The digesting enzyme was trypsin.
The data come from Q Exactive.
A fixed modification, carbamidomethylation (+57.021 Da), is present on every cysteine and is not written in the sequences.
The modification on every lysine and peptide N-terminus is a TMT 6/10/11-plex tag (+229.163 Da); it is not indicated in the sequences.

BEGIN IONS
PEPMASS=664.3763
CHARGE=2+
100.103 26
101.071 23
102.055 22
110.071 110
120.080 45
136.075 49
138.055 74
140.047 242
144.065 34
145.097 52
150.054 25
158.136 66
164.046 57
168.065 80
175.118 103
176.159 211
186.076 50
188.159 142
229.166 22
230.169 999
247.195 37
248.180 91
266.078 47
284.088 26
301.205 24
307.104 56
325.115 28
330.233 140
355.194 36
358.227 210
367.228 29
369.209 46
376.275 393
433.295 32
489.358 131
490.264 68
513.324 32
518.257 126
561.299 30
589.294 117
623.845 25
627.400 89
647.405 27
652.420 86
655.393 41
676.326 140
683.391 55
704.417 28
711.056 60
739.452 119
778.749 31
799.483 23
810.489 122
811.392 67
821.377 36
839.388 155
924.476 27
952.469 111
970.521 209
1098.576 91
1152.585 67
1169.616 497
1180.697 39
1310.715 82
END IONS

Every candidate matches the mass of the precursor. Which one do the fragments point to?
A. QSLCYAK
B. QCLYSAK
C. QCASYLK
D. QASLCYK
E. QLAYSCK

Answer: C

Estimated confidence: confident
Fragment annotation: Imm-Q 101.07, Imm-Y 136.08, tag ion 230.17, a1 330.23, b1 358.23, y1 376.28, y2 489.36, a2 490.26, b2 518.26, a3 561.30, b3 589.29, y3 652.42, b4 676.33, y4 739.45, y5 810.49, a5 811.39, b5-H2O 821.38, b5 839.39, a6 924.48, b6 952.47, y6 970.52